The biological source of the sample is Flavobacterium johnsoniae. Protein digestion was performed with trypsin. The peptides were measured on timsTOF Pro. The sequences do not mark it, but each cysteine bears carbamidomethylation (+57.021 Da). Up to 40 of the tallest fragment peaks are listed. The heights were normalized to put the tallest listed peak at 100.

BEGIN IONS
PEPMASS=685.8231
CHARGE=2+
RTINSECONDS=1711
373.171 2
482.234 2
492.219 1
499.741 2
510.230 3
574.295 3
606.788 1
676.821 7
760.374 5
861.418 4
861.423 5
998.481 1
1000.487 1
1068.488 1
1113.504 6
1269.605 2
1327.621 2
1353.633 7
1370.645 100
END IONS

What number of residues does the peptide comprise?
Number of residues: 12.

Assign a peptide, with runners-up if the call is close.
TGVDHTWNGVER
Estimated probability: 0.99
Alternatives: none

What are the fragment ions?
ion	m/z
b4+	373.17
a5+	482.23
b5-H2O+	492.22
y8++	499.74
b5+	510.23
y5+	574.30
y10++	606.79
prec-H2O++	676.82
y6+	760.37
y7+	861.42
y8+	998.48
y9+	1113.50
y11+	1269.61
prec+	1370.65